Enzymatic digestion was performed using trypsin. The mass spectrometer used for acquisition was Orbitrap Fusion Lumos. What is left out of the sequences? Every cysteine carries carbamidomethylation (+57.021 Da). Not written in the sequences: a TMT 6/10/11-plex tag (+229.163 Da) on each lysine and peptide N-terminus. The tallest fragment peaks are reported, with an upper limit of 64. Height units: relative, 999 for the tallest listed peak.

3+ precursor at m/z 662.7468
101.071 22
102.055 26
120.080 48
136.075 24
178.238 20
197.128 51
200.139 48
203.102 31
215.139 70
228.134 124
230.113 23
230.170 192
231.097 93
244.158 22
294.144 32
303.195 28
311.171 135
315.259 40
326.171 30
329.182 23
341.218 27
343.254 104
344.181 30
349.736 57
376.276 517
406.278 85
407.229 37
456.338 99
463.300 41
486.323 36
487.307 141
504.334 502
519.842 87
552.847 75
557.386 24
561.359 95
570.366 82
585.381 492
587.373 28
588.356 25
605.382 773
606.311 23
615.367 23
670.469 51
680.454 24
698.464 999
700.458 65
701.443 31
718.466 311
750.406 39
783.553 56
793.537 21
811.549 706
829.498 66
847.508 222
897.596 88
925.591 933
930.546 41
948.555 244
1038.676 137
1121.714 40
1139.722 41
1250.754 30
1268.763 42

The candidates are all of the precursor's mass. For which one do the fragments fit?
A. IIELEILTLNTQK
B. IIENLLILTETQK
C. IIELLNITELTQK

C = IIELLNITELTQK. Matched b and y ions per candidate: 9 for A, 11 for B and 16 for C.

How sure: 0.99
Fragment assignments: 376.276 -> y1 +K | 504.334 -> y2 +Q | 605.382 -> y3 +T | 303.195 -> y3^2+ | 718.466 -> y4 +L | 847.508 -> y5 +E | 948.555 -> y6 +T | 343.254 -> b1 +I | 456.338 -> b2 +I | 585.381 -> b3 +E | 698.464 -> b4 +L | 811.549 -> b5 +L | 925.591 -> b6 +N | 1038.676 -> b7 +I | 1139.722 -> b8 +T | 1268.763 -> b9 +E | 486.323 -> y2-H2O | 487.307 -> y2-NH3 | 244.158 -> y2-NH3^2+ | 587.373 -> y3-H2O | 700.458 -> y4-H2O | 829.498 -> y5-H2O | 930.546 -> y6-H2O | 680.454 -> b4-H2O | 793.537 -> b5-H2O | 1121.714 -> b8-H2O | 1250.754 -> b9-H2O | 315.259 -> a1 | 557.386 -> a3 | 670.469 -> a4 | 783.553 -> a5 | 897.596 -> a6 | 197.128 -> internal-IT-H2O | 200.139 -> internal-LN-CO | 203.102 -> internal-TE-CO | 215.139 -> internal-IT | 228.134 -> internal-LN | 230.113 -> internal-TQ | 231.097 -> internal-TE | 311.171 -> internal-NIT-H2O | 326.171 -> internal-ITE-H2O | 329.182 -> internal-NIT | 341.218 -> internal-LLN | 344.181 -> internal-ITE | 101.071 -> imm. Q | 102.055 -> imm. E | 230.170 -> intact tag